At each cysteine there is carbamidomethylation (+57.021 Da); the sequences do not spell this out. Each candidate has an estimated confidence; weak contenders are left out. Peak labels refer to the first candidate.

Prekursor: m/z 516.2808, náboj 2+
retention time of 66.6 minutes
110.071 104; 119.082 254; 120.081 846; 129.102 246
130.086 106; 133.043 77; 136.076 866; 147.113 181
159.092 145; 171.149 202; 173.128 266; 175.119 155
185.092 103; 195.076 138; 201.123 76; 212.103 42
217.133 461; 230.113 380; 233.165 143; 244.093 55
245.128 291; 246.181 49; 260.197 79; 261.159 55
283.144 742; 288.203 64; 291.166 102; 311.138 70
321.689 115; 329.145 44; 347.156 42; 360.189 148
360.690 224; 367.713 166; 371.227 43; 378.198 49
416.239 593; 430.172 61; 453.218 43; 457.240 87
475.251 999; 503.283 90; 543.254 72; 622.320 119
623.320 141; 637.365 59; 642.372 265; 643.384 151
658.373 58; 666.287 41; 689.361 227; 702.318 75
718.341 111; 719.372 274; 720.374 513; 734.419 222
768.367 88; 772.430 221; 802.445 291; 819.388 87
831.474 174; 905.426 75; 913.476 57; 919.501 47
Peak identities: [(230.113, "b(2)"), (802.445, "y(6)"), (129.102, "y(1)-H2O"), (689.361, "y(5)"), (147.113, "y(1)"), (159.092, "immonium W"), (130.086, "y(1)-NH3"), (503.283, "y(4)"), (457.240, "y(7)-NH3++"), (260.197, "y(2)"), (913.476, "y(7)-NH3"), (371.227, "y(3)-H2O"), (212.103, "b(2)-H2O")]
Possible sequences:
#1 TQIWNELK: 90%
PTMs: none
Chemical formula: C47H74N12O14
Calculated monoisotopic mass: 1030.5447 Da
Error: +2.2 ppm
Cleavages seen: 5 of 7
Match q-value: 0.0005
Protein: Peroxisomal assembly protein PEX3 (A0A0F7SUN6)
Residues: 262-269
Protein's organism: Phaffia rhodozyma
Neutral mass: 1030.547 Da
Order not shown by the fragments: T1-Q2, N5-E6
Probable co-eluting peptide: FYPFPSSGK, charge 2, m/z 515.26; its peaks: y(3) 291.166, b(2) 311.138, y(4) 378.198, y(5) 475.251, y(6) 622.320, y(7) 719.372

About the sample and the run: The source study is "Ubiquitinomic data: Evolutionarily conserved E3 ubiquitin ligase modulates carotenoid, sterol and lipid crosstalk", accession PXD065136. Species of origin: Phaffia rhodozyma. Proteins were extracted from 12 h cultures in urea buffer, alkylated with iodoacetamide, digested with trypsin and desalted on C18. K-ε-GG peptides were enriched by antibody. Analysis used nanoLC C18 on a Q Exactive HF-X in positive mode, DDA top20 with HCD. Protease for the digest: trypsin. Note that the data were acquired on Q Exactive HF-X with HCD fragmentation.